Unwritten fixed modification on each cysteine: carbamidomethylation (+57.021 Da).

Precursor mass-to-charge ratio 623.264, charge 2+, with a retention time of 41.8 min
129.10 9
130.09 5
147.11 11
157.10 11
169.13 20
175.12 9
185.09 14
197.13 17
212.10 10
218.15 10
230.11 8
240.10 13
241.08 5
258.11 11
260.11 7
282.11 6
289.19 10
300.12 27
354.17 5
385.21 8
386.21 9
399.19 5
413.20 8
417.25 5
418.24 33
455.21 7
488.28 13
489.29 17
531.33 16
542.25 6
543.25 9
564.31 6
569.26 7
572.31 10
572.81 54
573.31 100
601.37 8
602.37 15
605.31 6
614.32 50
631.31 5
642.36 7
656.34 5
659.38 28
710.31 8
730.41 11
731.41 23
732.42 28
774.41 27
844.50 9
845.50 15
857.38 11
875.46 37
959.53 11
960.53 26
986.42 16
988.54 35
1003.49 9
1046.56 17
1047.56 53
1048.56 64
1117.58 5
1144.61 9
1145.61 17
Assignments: 175.12 y1 | 710.31 y6 | 857.38 y7 | 986.42 y8 | 260.11 b2
Peptide call: MQEFGYDEAR - fairly confident, 90%
Chemical formula: C53H76N14O19S; Calculated mass: 1244.5132 Da; Intensity explained: 5%
Likely also present: QELTDQIGSVR, 2+, precursor 623.33. Ions: 258.11 b2 | 418.24 y4 | 531.33 y5 | 659.38 y6 | 774.41 y7 | 875.46 y8 | 988.54 y9 | 1117.58 y10

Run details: The sample under study is from Moorella thermoacetica ATCC 39073. The sample: strain: ATCC 39073. Proteins were cut into peptides with trypsin. Instrument: Orbitrap Fusion Lumos; fragmentation: HCD.